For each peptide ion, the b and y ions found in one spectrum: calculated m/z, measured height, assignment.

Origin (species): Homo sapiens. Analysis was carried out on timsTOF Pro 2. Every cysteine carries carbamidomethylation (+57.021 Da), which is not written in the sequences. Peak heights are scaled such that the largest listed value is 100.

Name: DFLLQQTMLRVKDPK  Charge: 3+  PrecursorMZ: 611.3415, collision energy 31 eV
244.1656 41 y2
263.1026 63 b2
376.1867 100 b3
428.2742 3 y7^2
487.2875 25 y4
489.2708 22 b4
493.7944 51 y8^2
544.3182 31 y9^2
608.3475 35 y10^2
617.3293 32 b5
672.3768 54 y11^2
673.3685 76 b11^2
728.9189 84 y12^2
737.4160 38 b12^2
745.3879 45 b6
785.4609 93 y13^2
794.9294 30 b13^2
846.4356 18 b7
986.5815 20 y8
1215.6877 20 y10
1246.6613 25 b10
1345.7296 22 b11

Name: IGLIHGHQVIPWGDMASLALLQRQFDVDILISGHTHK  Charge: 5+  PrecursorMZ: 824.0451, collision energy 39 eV
385.2194 28 y3
428.7430 100 b8^2
446.7536 56 y8^2
478.2773 68 b9^2
534.3398 19 b5
534.8193 57 b10^2
579.2997 54 y5
583.3456 42 b11^2
666.3318 25 y6
728.4202 46 b7
762.4095 40 b14^2
779.4159 43 y7
805.4203 4 y14^2
827.9297 39 b15^2
856.4788 36 b8
863.4483 36 b16^2
892.4999 30 y8
955.5472 59 b9
963.5063 31 b18^2
1005.5840 34 y9
1060.5842 44 y18^2
1068.6312 87 b10
1096.1028 21 y19^2
1120.6110 19 y10
1152.6448 34 y20^2
1196.1608 46 y21^2
1231.6793 39 y22^2
1383.2238 26 y25^2
1476.2634 33 y26^2

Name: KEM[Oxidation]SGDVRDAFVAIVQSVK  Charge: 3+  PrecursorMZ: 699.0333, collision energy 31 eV
258.1448 85 b2
560.3402 69 y5
664.2607 58 b6
716.4196 89 y13^2
744.4614 48 y7
845.9598 100 y16^2
919.4775 79 y17^2
974.9935 66 b18^2
983.9988 89 y18^2

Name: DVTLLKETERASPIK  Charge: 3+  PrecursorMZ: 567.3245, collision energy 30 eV
451.2587 39 y8^2
542.3184 8 b5
579.8275 77 y10^2
636.3695 71 y11^2
672.3619 90 b12^2
692.9116 92 y12^2
743.4354 36 y13^2
777.4303 100 b14^2

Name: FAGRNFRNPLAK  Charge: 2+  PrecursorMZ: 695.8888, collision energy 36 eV
219.1128 81 b2
428.2867 93 y4
432.2354 61 b4
542.3297 33 y5
546.2783 67 b5
693.3467 22 b6
698.4308 33 y6
845.4992 71 y7
849.4478 38 b7
959.5421 58 y8
963.4908 100 b8
1060.5436 32 b9
1172.6647 51 y10
1173.6276 49 b10
1244.6647 23 b11

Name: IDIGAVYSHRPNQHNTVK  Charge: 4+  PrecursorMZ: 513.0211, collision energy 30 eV
246.1812 21 y2
461.2718 44 y4
547.2967 23 y9^2
569.3293 22 b6
598.3307 16 y5
605.3224 17 b11^2
615.8262 32 y10^2
659.3422 33 y11^2
726.3731 5 b13^2
726.3893 32 y6
732.3926 28 b7
740.8738 100 y12^2
790.4080 5 y13^2
794.9026 28 b14^2
825.9266 29 y14^2
854.4373 50 y15^2
902.4479 32 b16^2
937.4850 20 y8
1093.5861 20 y9
1317.6770 17 y11

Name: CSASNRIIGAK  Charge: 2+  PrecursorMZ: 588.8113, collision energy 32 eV
248.0699 73 b2
275.1714 58 y3
319.1071 100 b3
388.2554 99 y4
406.1391 79 b4
501.3395 40 y5
657.4406 76 y6
771.4835 10 y7
789.3672 54 b7
858.5156 74 y8
902.4512 24 b8
929.5527 72 y9
959.4727 60 b9
1016.5847 50 y10
1030.5099 46 b10

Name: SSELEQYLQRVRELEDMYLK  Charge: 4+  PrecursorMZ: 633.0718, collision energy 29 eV
304.1139 62 b3
417.1980 57 b4
546.2406 72 b5
554.3007 80 y4
669.3276 59 y5
674.2991 100 b6
745.3915 68 b12^2
911.4543 52 y7
988.4896 81 b16^2
1054.0099 100 b17^2

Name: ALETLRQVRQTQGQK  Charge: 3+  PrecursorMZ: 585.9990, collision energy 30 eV
534.3196 72 b9^2
598.3489 55 b10^2
648.8727 64 b11^2
671.3891 68 y11^2
684.4039 40 b6
689.3577 73 y6
712.9020 61 b12^2
721.9130 39 y12^2
741.4128 99 b13^2
786.4343 58 y13^2
805.4421 72 b14^2
842.9763 100 y14^2